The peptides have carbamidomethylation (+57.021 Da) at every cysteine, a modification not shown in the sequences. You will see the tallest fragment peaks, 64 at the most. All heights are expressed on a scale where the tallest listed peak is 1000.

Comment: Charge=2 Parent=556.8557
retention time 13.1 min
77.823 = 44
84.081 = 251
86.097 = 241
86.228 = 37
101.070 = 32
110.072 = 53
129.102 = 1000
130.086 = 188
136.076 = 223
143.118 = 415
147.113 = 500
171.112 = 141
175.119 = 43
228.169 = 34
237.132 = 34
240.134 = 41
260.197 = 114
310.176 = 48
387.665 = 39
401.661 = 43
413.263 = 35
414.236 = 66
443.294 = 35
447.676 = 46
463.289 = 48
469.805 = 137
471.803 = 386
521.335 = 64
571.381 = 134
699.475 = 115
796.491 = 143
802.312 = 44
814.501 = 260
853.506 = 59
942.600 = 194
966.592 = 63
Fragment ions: 84.08 -> immonium K-NH3; 86.10 -> immonium L/I; 129.10 -> y1-H2O; 130.09 -> y1-NH3; 143.12 -> a2; 147.11 -> y1; 171.11 -> b2; 228.17 -> int VK; 260.20 -> y2; 414.24 -> b4; 463.29 -> y8-NH3^2; 471.80 -> y8^2; 521.34 -> y9^2; 571.38 -> y5; 699.48 -> y6; 796.49 -> y7-H2O; 814.50 -> y7; 853.51 -> b8; 942.60 -> y8; 966.59 -> b9
Sequence: AVKDKPTLIK
Confidence: confident
Competing matches: none found
Calculated mass: 1111.6965 Da
Precursor error: +0.3 ppm
Share of listed intensity explained: 83%
Cleavages seen: 7 of 9
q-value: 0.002
Order not fixed by the main ion series: P6-L8

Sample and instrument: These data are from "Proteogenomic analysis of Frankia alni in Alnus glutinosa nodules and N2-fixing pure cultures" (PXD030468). Pellets lysed in LDS buffer with bead-beating, short SDS-PAGE, single-band in-gel reduction, iodoacetamide alkylation and trypsin digestion. NanoLC C18 60 min gradient on a Q Exactive HF, Top20 data-dependent acquisition, spectral counting. Digestion enzyme: trypsin. The mass spectrometer used for acquisition was Q Exactive HF.